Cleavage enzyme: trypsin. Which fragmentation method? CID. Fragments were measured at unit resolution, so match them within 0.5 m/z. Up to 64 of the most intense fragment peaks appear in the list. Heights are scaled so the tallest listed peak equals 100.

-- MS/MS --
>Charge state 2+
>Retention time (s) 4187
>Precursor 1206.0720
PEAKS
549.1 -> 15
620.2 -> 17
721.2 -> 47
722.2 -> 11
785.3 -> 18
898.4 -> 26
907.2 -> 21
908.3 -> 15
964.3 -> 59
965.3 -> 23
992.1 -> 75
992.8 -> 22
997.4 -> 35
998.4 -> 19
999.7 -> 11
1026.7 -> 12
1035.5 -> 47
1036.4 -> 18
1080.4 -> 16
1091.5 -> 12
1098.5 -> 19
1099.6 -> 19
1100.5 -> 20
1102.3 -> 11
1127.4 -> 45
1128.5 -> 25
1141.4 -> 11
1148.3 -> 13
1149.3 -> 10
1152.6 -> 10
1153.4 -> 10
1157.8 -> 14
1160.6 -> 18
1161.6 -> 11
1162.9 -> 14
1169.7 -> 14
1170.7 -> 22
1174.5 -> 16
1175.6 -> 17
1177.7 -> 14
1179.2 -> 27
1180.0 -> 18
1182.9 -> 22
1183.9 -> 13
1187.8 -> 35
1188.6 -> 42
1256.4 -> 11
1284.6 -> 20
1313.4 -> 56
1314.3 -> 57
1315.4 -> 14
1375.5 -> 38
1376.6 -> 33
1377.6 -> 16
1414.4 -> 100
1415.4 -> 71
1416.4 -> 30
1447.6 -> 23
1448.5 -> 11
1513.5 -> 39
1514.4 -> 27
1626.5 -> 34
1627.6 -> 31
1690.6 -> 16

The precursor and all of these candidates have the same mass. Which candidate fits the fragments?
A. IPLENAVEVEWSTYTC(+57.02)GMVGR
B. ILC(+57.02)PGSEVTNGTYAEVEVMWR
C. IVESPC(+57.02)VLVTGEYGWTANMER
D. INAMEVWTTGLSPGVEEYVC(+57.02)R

Selected: C, IVESPC(+57.02)VLVTGEYGWTANMER.

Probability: 99%
Assigned peaks:
- y4, 549.1
- y5, 620.2
- y6, 721.2
- y7, 907.2
- y8, 964.3
- y9, 1127.4
- y10, 1256.4
- y11, 1313.4
- y12, 1414.4
- y13, 1513.5
- y14, 1626.5
- y17(2+), 992.1
- y18(2+), 1035.5
- b7, 785.3
- b8, 898.4
- b9, 997.4
- b10, 1098.5
- b12, 1284.6
- b13, 1447.6
- b15, 1690.6
- b10-H2O, 1080.4
- y6 isotope, 722.2
- y7 isotope, 908.3
- y8 isotope, 965.3
- b9 isotope, 998.4
- y9 isotope, 1128.5
- y11 isotope, 1314.3
- y12 isotope, 1415.4
- b13 isotope, 1448.5
- y13 isotope, 1514.4
- y14 isotope, 1627.6